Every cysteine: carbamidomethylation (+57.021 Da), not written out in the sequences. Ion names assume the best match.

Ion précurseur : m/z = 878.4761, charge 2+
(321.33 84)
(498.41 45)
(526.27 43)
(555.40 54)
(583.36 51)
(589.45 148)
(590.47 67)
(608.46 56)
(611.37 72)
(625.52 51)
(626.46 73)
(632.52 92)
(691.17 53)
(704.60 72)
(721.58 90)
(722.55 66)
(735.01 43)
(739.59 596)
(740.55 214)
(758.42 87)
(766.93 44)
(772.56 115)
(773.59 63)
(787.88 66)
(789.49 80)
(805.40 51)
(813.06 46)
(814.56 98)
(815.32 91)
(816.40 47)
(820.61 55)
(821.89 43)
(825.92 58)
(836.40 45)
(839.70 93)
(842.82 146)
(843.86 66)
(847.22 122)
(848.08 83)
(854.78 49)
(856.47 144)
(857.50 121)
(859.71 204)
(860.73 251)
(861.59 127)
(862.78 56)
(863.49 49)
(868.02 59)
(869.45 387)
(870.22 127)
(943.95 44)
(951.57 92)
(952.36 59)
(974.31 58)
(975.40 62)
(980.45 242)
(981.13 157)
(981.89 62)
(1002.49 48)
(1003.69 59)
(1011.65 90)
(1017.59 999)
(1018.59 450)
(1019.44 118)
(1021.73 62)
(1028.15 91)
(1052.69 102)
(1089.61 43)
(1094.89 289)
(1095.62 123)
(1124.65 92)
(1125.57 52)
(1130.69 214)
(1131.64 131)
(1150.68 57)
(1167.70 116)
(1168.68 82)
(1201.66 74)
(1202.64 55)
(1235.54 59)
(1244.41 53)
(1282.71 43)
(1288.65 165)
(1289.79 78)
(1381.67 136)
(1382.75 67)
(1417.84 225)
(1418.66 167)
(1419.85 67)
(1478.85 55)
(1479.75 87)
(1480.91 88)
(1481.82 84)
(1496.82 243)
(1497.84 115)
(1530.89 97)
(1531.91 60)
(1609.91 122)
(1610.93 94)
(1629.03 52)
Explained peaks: y5 at 589.45; y6 +D at 704.60; y9 +PSE at 1017.59; y10 +L at 1130.69; y11 +A at 1201.66; y12 +S at 1288.65; y13 +E at 1417.84; y14 +L at 1530.89; y15^2 +P at 814.56; b5 at 555.40; b6 +A at 626.46; b7 +L at 739.59; b10 +PSE at 1052.69; b11 +D at 1167.70; b13 +LT at 1381.67; b14 +D at 1496.82; b15 +L at 1609.91; b3-H2O at 321.33; b6-H2O at 608.46; b7-H2O at 721.58; b11-NH3 at 1150.68; b14-H2O at 1478.85; b14-NH3 at 1479.75; p-H2O^2 at 869.45; y5 iso1 at 590.47; b7 iso1 at 740.55; y9 iso1 at 1018.59; y10 iso1 at 1131.64; b11 iso1 at 1168.68; y11 iso1 at 1202.64; y12 iso1 at 1289.79; b13 iso1 at 1382.75; y13 iso1 at 1418.66; b14-NH3 iso1 at 1480.91; b14 iso1 at 1497.84; y14 iso1 at 1531.91
Likeliest peptide: KPLESALPSEDLTDLK [near certain, 99%]
Mods: none
Formula: C77H130N18O28
Monoisotopic mass: 1754.9302 Da
Cleavages seen: 12 of 15
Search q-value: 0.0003
Protein: Ryanodine receptor 2 (Ryr2, E9Q401)
Protein positions: 4351-4366
Species: Mus musculus
Neutral mass: 1754.938 Da
Residues the ladder does not order: P8-E10, L12-T13

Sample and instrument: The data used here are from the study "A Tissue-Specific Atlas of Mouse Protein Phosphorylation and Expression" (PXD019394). Sample from Mus musculus. Cleaved with trypsin. Instrument = LTQ Orbitrap; fragmentation = CID. MS2 resolution: low (0.5 m/z tolerance).